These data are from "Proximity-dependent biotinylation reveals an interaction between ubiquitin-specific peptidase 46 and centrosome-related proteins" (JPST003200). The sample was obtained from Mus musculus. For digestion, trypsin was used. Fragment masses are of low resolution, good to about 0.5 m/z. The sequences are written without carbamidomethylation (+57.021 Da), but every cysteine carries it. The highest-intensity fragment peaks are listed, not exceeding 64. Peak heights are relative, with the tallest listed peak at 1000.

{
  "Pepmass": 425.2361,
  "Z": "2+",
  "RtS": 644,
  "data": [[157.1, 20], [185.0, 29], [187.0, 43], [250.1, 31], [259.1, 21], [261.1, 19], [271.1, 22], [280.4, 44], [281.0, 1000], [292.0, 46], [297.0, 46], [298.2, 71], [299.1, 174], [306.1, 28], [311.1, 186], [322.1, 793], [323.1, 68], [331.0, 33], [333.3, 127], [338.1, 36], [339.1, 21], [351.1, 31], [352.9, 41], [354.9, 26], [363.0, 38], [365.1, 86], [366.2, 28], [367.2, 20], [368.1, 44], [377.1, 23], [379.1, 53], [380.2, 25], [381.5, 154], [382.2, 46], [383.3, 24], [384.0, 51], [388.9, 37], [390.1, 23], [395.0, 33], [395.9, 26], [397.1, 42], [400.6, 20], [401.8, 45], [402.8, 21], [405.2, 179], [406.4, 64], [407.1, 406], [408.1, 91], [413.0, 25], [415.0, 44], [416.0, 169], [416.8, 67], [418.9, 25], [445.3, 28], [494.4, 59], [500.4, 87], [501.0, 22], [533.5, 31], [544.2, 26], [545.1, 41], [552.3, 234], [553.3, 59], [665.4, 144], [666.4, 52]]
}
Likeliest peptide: SPIFVMR (prob. 95%)
PTMs: none
Molecular formula: C39H64N10O9S
Calculated mass: 848.4578 Da
Cleavages seen: 4 of 6
Source protein: Acetyl-CoA carboxylase 1 (Acaca, Q5SWU9)
Measured neutral mass: 848.458 Da
Termini: one end was not made by the enzyme
Residues the ladder does not order: S1-P2, M6-R7
Identified fragments:
ion	m/z
y2	306.1
y3	405.2
y4	552.3
y5	665.4
y5 2+	333.3
b2	185.0
b3	298.2
b4	445.3
parent-H2O 2+	416.0
y3 M+1	406.4
y4 M+1	553.3
y5 M+1	666.4